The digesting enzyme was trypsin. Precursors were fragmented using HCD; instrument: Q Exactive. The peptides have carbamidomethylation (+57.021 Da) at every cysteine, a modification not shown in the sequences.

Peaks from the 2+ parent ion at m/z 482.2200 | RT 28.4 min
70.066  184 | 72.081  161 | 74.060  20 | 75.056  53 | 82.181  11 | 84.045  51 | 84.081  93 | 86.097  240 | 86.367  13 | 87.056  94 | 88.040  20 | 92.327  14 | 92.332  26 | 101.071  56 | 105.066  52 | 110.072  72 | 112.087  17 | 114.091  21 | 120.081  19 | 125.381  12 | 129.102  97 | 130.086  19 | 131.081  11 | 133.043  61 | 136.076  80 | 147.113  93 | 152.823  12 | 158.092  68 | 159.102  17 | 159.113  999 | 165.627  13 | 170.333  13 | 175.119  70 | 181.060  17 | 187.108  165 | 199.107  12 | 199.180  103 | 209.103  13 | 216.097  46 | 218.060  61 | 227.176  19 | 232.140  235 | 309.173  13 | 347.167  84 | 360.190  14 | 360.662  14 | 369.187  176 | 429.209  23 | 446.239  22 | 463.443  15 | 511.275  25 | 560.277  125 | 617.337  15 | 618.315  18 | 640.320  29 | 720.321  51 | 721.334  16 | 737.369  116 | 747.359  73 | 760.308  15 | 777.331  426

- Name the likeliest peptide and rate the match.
  SVGCNVDGR, probability 99%

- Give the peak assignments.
  159.11 a2, 777.33 y7, 232.14 y2, 187.11 b2, 72.08 imm V, 560.28 y5, 87.06 imm N, 347.17 y3, 175.12 y1, 158.09 y1-17, 133.04 imm C(cam), 218.06 int. GC, 429.21 y4-17, 446.24 y4, 88.04 imm D, 112.09 imm R-17, 760.31 y7-17, 360.66 y6(2+)

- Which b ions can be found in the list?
  b2.

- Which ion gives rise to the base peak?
  The signal at m/z 159.113 is annotated a2: the first 2 residues (SV), charge 1+, minus CO.